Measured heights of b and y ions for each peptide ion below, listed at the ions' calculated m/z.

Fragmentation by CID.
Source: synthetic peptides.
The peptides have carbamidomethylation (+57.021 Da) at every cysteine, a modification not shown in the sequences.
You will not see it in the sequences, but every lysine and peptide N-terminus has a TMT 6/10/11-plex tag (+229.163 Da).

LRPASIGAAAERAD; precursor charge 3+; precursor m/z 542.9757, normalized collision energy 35
205.082|4 y2
250.181|6 b2++
334.226|4 b4++
343.254|8 b1
361.183|26 y3
377.742|22 b5++
434.284|10 b6++
462.795|32 b7++
480.741|16 y10++
490.226|24 y4
498.314|100 b8++
499.355|58 b2
516.259|2 y11++
561.263|28 y5
569.351|72 b10++
632.300|40 y6
633.872|70 b11++
642.836|26 y13++
703.337|66 y7
754.477|6 b5
760.358|66 y8
867.561|4 b6
873.442|10 y9
924.583|4 b7
960.474|6 y10
995.620|4 b8
1066.657|2 b9
1128.564|8 y12

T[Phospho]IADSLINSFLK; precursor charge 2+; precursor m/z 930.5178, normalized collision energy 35
376.276|26 y1
411.184|14 b1
489.360|14 y2
524.268|5 b2
595.305|12 b3
636.428|12 y3
710.332|54 b4
723.460|21 y4
725.429|2 y11++
797.364|4 b5
837.503|66 y5
910.448|6 b6
950.587|27 y6
1023.532|17 b7
1063.671|13 y7
1137.575|6 b8
1150.703|100 y8
1224.607|3 b9
1265.730|24 y9
1336.767|37 y10
1449.851|30 y11
1484.760|9 b11

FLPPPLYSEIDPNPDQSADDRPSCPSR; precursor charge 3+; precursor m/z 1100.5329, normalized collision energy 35
377.239|6 b1
430.214|11 y7++
487.727|12 y8++
490.323|9 b2
519.234|2 y4
587.375|1 b3
624.275|1 y11++
688.305|13 y12++
703.319|9 y6
794.344|2 y14++
851.366|2 y15++
859.420|7 y7
894.565|3 b6
899.892|100 y16++
957.406|2 y17++
974.447|8 y8
1013.948|3 y18++
1057.628|3 b7
1078.469|6 y19++
1144.660|1 b8
1273.703|2 b9
1299.140|3 b21++
1308.585|1 y23++
1347.666|1 b22++
1357.112|3 y24++
1386.787|1 b10
1391.182|1 b23++
1405.638|25 y25++
1462.180|7 y26++
1490.629|2 y13
1501.814|50 b11
1563.240|3 b26++
1798.777|5 y16
1924.989|3 b15

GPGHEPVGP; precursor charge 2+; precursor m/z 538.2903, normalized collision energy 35
173.092|7 y2
272.160|3 y3
287.192|1 b1
289.666|4 b4++
354.187|35 b5++
369.213|45 y4
402.714|32 b6++
441.266|3 b3
452.248|97 b7++
480.759|72 b8++
498.256|8 y5
578.325|21 b4
635.315|5 y6
707.367|100 b5
903.489|4 b7
960.510|2 b8

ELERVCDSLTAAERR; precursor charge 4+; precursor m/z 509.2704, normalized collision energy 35
166.114|17 y2++
175.119|17 y1
230.635|11 y3++
266.154|4 y4++
301.672|7 y5++
301.838|3 y8+++
331.220|15 y2
340.181|3 y9+++
352.196|9 y6++
359.213|12 b1
379.224|20 b4++
393.524|3 y10+++
408.738|8 y7++
426.547|5 y11+++
428.758|8 b5++
452.254|100 y8++
460.263|8 y3
472.297|28 b2
478.581|57 y12+++
521.595|4 y13+++
531.300|8 y4
559.290|33 y14+++
566.287|97 b7++
589.783|57 y10++
601.339|27 b3
602.337|33 y5
609.803|56 b8++
620.654|85 b14+++
639.317|20 y11++
666.345|45 b9++
703.385|7 y6
716.869|29 b10++
752.387|13 b11++
787.906|13 b12++
816.469|1 y7
838.431|5 y14++
852.427|43 b13++